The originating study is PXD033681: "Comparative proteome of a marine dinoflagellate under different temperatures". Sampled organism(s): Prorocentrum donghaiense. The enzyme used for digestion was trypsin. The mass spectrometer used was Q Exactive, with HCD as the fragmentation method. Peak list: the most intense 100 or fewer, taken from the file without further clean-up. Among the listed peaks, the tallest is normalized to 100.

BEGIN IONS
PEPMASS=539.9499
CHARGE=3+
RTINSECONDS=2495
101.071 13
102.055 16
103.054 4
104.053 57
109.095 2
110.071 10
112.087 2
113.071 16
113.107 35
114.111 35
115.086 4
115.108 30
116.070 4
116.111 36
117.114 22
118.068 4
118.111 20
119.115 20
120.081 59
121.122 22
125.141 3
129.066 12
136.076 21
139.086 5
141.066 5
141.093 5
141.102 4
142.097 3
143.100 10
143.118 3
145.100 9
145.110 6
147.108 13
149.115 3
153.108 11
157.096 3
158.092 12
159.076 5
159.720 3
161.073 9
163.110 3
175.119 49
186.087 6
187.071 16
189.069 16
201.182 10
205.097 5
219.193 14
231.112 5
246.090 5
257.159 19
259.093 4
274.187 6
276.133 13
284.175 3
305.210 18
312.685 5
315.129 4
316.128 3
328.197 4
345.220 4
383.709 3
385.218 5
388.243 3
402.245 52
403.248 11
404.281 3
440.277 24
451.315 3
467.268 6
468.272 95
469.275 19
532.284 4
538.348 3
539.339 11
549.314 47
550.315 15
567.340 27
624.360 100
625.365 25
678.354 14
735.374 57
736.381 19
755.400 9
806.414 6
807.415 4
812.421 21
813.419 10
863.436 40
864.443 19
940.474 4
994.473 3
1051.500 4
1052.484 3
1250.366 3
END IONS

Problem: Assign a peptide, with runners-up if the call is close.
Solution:
1) [+304.2054]-YVGMGAGEFGAVR: 99%

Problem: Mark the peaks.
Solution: {"175.119": "y1", "274.187": "y2", "345.220": "y3", "402.245": "y4", "549.314": "y5", "678.354": "y6", "735.374": "y7", "806.414": "y8", "863.436": "y9", "994.473": "y10", "1051.500": "y11", "468.272": "b1", "567.340": "b2", "624.360": "b3", "755.400": "b4", "812.421": "b5", "940.474": "b7", "158.092": "y1-NH3", "257.159": "y2-NH3", "328.197": "y3-NH3", "385.218": "y4-NH3", "532.284": "y5-NH3", "440.277": "a1", "101.071": "internal GA-CO", "129.066": "internal GA", "157.096": "internal VG", "159.076": "internal GE-CO", "161.073": "internal GM-CO", "186.087": "internal GAG", "187.071": "internal GE", "189.069": "internal GM", "205.097": "internal FG", "246.090": "internal GMG", "276.133": "internal FGA", "315.129": "internal GAGE", "102.055": "E immonium", "104.053": "M immonium", "112.087": "R-NH3 immonium", "136.076": "Y immonium", "305.210": "cleaved tag", "113.107": "reporter", "114.111": "reporter", "115.108": "reporter", "116.111": "reporter", "117.114": "reporter", "118.111": "reporter", "119.115": "reporter", "121.122": "reporter", "403.248": "y4+i", "469.275": "b1+i", "550.315": "y5+i", "625.365": "b3+i", "736.381": "y7+i", "807.415": "y8+i", "813.419": "b5+i", "864.443": "y9+i"}